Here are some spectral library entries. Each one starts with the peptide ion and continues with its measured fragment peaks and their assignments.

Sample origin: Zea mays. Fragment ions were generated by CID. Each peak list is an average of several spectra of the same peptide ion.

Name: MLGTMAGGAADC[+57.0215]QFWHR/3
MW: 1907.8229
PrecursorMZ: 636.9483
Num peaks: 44
217.133 254 a2
245.127 103 b2
272.101 96
302.148 95 b3
312.173 166 y2
385.183 97 b4-H2O
403.194 93 b4
458.236 63
467.203 73 y6²⁺
474.229 54
498.250 294 y3
516.220 61 b5-H2O
528.215 75
546.226 51
549.562 62
560.236 101 y8²⁺
587.256 93 b6-H2O
587.925 37
595.754 83 y9²⁺
599.254 54
624.263 167 y10²⁺
630.936 73 precursor-H2O³⁺
643.769 49 y11-H2O²⁺
645.316 278 y4
652.773 549 y11²⁺
688.292 685 y12²⁺
732.286 61
753.812 470 y13²⁺
756.346 55 y5-NH3
773.375 157 y5
804.334 180 y14²⁺
815.329 50
823.839 185 y15-H2O²⁺
832.844 999 y15²⁺
880.381 53 y16-H2O²⁺
880.885 69 y16-H2O²⁺+i
889.386 229 y16²⁺
933.402 262 y6
1048.429 259 y7
1119.464 231 y8
1190.500 71 y9
1247.523 79 y10
1304.543 180 y11
1375.577 80 y12
Probability correct: 99%

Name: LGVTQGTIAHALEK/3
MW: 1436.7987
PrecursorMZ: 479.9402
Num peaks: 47
300.150 64
326.162 37
329.706 96
347.221 68
370.165 52
389.230 69 y3
409.202 46
413.232 70
448.269 119
452.254 48
460.270 193 y4
484.234 35
492.239 59
494.289 53
510.246 121
525.282 109 b11²⁺
525.774 156 y10-NH3²⁺
534.286 74 y10²⁺
551.282 145
558.286 147
561.353 133
567.297 34
575.807 54 y11-H2O²⁺
584.810 236 y11²⁺
591.289 48
597.327 301 y5
609.315 86
639.334 66 b7-H2O
640.388 61
653.849 61 y13-H2O²⁺
658.403 999
662.853 125 y13²⁺
668.361 371 y6
709.358 48
755.412 61
773.428 756
776.419 60
781.447 228 y7
793.411 95
882.492 151 y8
893.474 67
904.440 60
921.495 82 y9-H2O
939.512 567 y9
1050.546 119 y10-NH3
1067.564 78 y10
1168.615 61 y11
Probability correct: 99%

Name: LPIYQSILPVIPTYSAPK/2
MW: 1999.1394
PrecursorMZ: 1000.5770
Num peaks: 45
2.000 13
3.000 14
244.161 65 y2
324.222 97 b3
374.201 67 int. PIY
402.228 64 y4
459.289 84 a4
487.284 165 b4
502.222 61
502.259 109 int. PIYQ
504.309 46
553.253 150
570.279 160
576.268 106
587.348 58 a5
589.289 61 int. PIYQS
615.340 394 b5
684.361 163 b6-H2O
703.375 182
763.388 575 y7
771.414 459
787.460 110
797.445 334 b7-H2O
816.459 384
838.955 56 y15²⁺
876.470 124 y8
884.497 113
892.974 169
900.544 79 a8
910.528 92 b8-H2O
928.537 883 b8
942.510 85
944.021 107 y17²⁺
971.526 182
991.555 73 precursor-H2O²⁺
992.059 101 precursor-NH3²⁺
993.981 210
1002.985 585
1072.590 999 y10
1125.660 56
1157.608 119
1185.674 361 y11
1237.740 111 b11
1298.761 79 y12
1385.789 85 y13
Probability correct: 99%